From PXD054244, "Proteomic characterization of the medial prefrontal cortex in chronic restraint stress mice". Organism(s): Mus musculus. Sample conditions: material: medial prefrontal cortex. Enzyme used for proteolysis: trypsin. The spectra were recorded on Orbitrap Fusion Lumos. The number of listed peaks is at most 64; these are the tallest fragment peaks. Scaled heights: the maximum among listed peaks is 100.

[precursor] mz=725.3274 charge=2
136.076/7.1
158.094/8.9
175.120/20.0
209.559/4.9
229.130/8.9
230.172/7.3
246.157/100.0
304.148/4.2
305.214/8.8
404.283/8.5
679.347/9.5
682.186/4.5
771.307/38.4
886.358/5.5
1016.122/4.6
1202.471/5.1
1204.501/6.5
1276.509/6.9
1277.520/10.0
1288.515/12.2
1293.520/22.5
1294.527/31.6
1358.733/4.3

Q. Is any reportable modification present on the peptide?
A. Yes, record a TMTpro tag on the N-terminus, carbamidomethylation on C2 and carbamidomethylation on C5.

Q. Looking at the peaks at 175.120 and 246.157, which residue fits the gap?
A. The spacing comes out at 71.037. That corresponds to alanine (A), residue mass 71.037.

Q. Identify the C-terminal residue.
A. Residue: arginine (R).

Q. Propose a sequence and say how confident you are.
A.
- (tmtpro)-VC(cam)DSC(cam)YDAR: 98%

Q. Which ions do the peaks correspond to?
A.
136.076	imm(Y)
158.094	y1-NH3
175.120	y1
229.130	y2-NH3
246.157	y2
305.214	tag ion
404.283	b1
679.347	b3
771.307	y6
1204.501	b7

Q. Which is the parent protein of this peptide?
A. Zinc finger FYVE domain-containing protein 1 (Zfyve1, Q810J8), residues 650 to 658; number of other genes with the same peptide: 1.